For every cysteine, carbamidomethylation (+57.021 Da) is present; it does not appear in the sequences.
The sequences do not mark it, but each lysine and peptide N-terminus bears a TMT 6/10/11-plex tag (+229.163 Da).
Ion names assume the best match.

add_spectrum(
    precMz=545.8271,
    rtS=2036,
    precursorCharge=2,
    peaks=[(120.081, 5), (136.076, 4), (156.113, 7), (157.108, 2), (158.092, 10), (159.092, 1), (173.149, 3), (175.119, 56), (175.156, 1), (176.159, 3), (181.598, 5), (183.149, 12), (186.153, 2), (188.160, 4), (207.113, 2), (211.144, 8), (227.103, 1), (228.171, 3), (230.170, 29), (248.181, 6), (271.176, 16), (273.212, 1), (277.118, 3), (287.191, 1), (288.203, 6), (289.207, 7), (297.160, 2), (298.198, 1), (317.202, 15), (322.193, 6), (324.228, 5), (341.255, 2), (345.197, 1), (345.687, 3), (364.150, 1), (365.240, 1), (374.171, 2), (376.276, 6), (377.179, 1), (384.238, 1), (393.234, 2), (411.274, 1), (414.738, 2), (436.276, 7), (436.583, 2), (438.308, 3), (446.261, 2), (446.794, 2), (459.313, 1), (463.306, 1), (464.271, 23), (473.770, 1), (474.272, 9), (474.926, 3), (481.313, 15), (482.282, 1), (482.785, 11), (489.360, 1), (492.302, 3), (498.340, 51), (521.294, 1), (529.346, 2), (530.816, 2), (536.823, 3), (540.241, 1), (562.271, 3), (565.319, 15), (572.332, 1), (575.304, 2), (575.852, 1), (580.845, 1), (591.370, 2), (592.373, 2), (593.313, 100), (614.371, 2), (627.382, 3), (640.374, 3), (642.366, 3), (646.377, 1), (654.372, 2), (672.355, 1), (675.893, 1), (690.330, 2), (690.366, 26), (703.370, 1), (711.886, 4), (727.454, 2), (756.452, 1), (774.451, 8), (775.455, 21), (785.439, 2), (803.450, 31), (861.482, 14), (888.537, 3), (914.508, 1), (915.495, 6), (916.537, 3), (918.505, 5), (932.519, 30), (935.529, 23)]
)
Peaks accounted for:
- 593.313: b(3)
- 175.119: y(1)
- 498.340: y(4)
- 803.450: b(5)
- 230.170: tag ion
- 690.366: b(4)
- 464.271: b(2)
- 775.455: a(5)
- 271.176: y(2)-NH3
- 565.319: a(3)
- 481.313: y(4)-NH3
- 317.202: b(1)
- 183.149: PI-CO internal
- 158.092: y(1)-NH3
- 774.451: y(6)
- 211.144: PI internal
- 436.276: a(2)
- 289.207: a(1)
- 288.203: y(2)
- 120.081: imm(F)
- 324.228: PIL internal
- 536.823: precursor-H2O++
- 888.537: a(6)
- 627.382: y(5)
- 277.118: FE internal
- 916.537: b(6)
- 575.304: b(3)-H2O
- 157.108: y(1)-H2O
- 785.439: b(5)-H2O
- 374.171: FEP internal
- 446.261: b(2)-H2O
- 227.103: EP internal
- 672.355: b(4)-H2O
Suggested sequence: SFEPILR
P(correct): 99%
Not ruled out: none
Precursor error: +1.0 ppm | Bonds covered: 6 of 6 | Order not fixed by the main ion series: none

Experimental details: Organism(s): Rattus norvegicus. The sample: material: whole brain. The proteins were cleaved with trypsin. Instrument used: Orbitrap Fusion. Fragmentation used: HCD.